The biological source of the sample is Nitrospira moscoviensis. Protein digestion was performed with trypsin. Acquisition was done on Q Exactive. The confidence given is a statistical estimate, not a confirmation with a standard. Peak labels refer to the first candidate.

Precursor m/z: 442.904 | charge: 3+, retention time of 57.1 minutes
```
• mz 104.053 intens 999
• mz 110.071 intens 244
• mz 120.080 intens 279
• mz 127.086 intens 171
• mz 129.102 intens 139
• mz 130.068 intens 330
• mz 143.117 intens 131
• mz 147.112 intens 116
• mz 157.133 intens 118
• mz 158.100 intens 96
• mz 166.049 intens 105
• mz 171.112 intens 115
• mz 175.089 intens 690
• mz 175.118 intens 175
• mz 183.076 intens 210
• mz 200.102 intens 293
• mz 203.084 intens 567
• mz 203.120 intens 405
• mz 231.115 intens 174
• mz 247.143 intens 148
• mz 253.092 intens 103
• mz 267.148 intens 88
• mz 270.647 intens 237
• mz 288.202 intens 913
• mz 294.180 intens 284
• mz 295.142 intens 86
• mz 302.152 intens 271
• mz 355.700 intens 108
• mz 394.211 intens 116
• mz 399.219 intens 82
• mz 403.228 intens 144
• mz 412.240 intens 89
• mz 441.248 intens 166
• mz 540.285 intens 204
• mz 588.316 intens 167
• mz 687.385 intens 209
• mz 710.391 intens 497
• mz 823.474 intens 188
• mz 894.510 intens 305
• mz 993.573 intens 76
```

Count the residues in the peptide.
Residues: 12.

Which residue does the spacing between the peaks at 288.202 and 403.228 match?
The gap equals 115.026 and corresponds to aspartate (D), which has a residue mass of 115.027.

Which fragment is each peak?
m/z 175.118: y1 +R
m/z 288.202: y2 +I
m/z 403.228: y3 +D
m/z 540.285: y4 +H
m/z 270.647: y4(2+)
m/z 710.391: y6 +GI
m/z 355.700: y6(2+)
m/z 823.474: y7 +L
m/z 412.240: y7(2+)
m/z 894.510: y8 +A
m/z 993.573: y9 +V
m/z 203.084: b2 +MA
m/z 175.089: a2
m/z 143.117: internal-VA-CO
m/z 171.112: internal-VA
m/z 203.120: internal-MV-CO
m/z 231.115: internal-MV
m/z 253.092: internal-HD
m/z 302.152: internal-AMV
m/z 104.053: imm. M
m/z 110.071: imm. H

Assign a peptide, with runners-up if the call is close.
MAMVALGIHDIR (confidence 99%)